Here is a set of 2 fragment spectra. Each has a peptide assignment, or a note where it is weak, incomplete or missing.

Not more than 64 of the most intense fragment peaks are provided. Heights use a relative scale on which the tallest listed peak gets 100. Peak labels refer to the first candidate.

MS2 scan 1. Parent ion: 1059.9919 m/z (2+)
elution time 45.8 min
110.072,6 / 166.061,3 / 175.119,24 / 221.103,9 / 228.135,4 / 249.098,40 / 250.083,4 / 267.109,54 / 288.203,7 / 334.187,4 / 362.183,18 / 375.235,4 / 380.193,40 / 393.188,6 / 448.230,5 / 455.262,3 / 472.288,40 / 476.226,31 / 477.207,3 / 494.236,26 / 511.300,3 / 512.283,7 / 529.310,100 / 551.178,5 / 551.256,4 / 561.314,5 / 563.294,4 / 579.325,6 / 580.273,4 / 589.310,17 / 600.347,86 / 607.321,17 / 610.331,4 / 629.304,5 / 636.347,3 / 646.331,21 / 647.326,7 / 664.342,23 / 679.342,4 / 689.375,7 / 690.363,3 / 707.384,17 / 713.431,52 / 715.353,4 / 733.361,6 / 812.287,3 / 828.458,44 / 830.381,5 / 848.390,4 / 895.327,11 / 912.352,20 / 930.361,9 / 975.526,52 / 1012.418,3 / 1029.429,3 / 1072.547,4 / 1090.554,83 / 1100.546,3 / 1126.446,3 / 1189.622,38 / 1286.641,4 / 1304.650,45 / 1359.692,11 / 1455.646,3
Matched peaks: 175.119 y1, 288.203 y2, 375.235 y3, 472.288 y4, 529.310 y5, 600.347 y6, 713.431 y7, 828.458 y8, 975.526 y9, 1090.554 y10, 1189.622 y11, 1304.650 y12, 1455.646 y13, 267.109 b2, 380.193 b3, 494.236 b4, 607.321 b5, 664.342 b6, 930.361 b8, 1029.429 b9, 455.262 y4-NH3, 511.300 y5-H2O, 512.283 y5-NH3, 1072.547 y10-H2O, 1286.641 y12-H2O, 249.098 b2-H2O, 362.183 b3-H2O, 476.226 b4-H2O, 477.207 b4-NH3, 589.310 b5-H2O, 646.331 b6-H2O, 912.352 b8-H2O, 1126.446 b10-H2O, 579.325 a5, 636.347 a6, 228.135 IN internal, 110.072 imm H
Candidate: EHINLGC(+47.98)DVDFDIAGPSIR (0.90)
Monoisotopic mass: 2117.9688 Da

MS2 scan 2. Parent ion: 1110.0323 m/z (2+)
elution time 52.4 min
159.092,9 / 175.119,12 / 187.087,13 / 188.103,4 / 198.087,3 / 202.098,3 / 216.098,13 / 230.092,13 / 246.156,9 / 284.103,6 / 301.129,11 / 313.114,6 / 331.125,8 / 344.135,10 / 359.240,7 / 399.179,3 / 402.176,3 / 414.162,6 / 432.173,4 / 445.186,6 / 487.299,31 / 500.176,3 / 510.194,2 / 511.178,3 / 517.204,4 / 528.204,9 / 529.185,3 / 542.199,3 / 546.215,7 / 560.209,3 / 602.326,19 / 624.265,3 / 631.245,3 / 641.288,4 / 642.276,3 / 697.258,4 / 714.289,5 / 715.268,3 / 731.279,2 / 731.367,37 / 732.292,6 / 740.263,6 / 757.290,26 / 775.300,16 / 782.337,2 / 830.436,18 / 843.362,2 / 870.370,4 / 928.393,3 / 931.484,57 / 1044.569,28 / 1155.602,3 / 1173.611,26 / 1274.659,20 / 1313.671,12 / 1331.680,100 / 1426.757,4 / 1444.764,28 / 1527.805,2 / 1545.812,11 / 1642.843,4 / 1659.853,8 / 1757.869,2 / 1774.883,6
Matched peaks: 175.119 y1, 246.156 y2, 359.240 y3, 487.299 y4, 602.326 y5, 731.367 y6, 830.436 y7, 931.484 y8, 1044.569 y9, 1173.611 y10, 1274.659 y11, 1331.680 y12, 1444.764 y13, 1545.812 y14, 1659.853 y15, 1774.883 y16, 230.092 b1, 344.135 b2, 445.186 b3, 560.209 b4, 775.300 b6, 1155.602 y10-H2O, 1313.671 y12-H2O, 1426.757 y13-H2O, 1527.805 y14-H2O, 1757.869 y16-NH3, 542.199 b4-H2O, 757.290 b6-H2O, 870.370 b7-H2O, 202.098 a1, 188.103 NT-CO internal, 198.087 NT-H2O internal, 216.098 NT internal, 313.114 NTD-H2O internal, 331.125 NTD internal, 432.173 TDNT internal, 159.092 imm W
Candidate: (+43.01)-WNTDNTLGTEITVEDQLAR (0.70)

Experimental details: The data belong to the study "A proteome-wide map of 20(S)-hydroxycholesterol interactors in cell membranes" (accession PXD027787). The sample derives from Mus musculus. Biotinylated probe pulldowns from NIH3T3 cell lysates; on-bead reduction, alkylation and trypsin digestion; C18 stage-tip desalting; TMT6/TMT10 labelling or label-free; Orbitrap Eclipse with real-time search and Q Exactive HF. Sample details: strain: NIH3T3; material: cell lysate; extract: biotinylated 20(S)-hydroxycholesterol probe pulldown. Digested with trypsin. Precursors were fragmented using HCD.